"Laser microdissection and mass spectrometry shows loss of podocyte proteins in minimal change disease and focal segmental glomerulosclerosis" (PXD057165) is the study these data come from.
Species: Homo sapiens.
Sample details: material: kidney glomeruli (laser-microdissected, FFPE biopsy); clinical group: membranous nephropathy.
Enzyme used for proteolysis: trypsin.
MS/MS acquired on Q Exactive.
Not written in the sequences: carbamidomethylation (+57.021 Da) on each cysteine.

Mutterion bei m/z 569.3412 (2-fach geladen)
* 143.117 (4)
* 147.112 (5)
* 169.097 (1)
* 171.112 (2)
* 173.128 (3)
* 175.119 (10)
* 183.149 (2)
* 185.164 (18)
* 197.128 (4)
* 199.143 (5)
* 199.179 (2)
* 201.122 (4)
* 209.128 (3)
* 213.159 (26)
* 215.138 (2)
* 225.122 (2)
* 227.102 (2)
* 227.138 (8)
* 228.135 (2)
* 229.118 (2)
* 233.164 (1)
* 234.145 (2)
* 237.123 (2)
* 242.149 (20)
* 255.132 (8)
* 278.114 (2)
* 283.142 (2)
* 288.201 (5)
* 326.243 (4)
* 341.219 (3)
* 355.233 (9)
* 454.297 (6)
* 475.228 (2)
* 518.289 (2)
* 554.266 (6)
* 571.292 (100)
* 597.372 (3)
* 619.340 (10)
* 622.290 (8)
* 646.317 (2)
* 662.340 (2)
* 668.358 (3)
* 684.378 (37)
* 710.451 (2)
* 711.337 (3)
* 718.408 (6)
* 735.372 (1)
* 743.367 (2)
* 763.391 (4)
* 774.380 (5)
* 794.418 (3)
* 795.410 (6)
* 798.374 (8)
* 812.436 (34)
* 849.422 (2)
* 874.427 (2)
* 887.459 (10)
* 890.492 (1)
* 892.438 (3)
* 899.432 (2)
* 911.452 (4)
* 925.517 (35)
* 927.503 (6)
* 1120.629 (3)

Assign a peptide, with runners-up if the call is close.
VIIQLPANGGR
Conf.: confident

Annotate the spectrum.
y1: 175.119
y6: 571.292
y7: 684.378
y8: 812.436
y9: 925.517
b2: 213.159
b3: 326.243
b4: 454.297
y6-NH3: 554.266
y8-NH3: 795.410
a2: 185.164
internal PA: 169.097
internal IQ: 242.149
internal IIQ: 355.233

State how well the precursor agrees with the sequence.
The calculated m/z is 569.3406, so the error is +1.1 ppm.

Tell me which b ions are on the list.
b2, b3 and b4.

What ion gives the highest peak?
It is y6 at m/z 571.292: the last 6 residues (PANGGR), charge 1+.

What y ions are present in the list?
y1, y6, y7, y8 and y9.